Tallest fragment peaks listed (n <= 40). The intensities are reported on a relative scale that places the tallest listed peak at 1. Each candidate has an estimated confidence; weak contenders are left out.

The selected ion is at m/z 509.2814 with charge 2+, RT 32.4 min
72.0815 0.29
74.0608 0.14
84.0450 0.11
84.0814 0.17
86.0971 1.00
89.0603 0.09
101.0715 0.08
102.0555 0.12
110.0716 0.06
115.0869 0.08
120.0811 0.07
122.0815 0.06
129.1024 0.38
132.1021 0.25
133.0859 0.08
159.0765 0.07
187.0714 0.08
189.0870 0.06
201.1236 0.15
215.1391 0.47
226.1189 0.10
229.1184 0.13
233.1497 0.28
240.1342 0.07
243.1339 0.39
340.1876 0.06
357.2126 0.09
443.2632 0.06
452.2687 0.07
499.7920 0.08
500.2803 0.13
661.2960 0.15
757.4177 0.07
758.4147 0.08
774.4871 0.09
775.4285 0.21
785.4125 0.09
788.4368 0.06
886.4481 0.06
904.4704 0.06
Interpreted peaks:
132.1021,y1 +L
233.1497,y2 +T
775.4285,y7
904.4704,y8 +E
243.1339,b2 +LE
785.4125,b7
886.4481,b8 +T
757.4177,y7-H2O
758.4147,y7-NH3
215.1391,a2
500.2803,precursor-H2O²⁺
74.0608,immonium T
84.0450,immonium E-H2O
84.0814,immonium K-NH3
86.0971,immonium L/I
101.0715,immonium Q
102.0555,immonium E
Putative IDs:
#1 LEAKNTQTL - secure, 99%
Mods: none
Formula: C43H76N12O16
Precursor mass error: -1.9 ppm
Backbone bonds with an ion: 4 of 8
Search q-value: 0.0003
Protein: Centromere-associated protein E (CENPE, Q02224)
Neutral mass: 1016.548 Da
Residues the ladder does not order: A3-Q7

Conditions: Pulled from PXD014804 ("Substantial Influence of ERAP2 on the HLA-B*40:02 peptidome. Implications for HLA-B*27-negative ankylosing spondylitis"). The sample derives from Homo sapiens. Digestion protocol: none (no protease). The peptide ions were fragmented by HCD; the mass spectrometer was Q Exactive.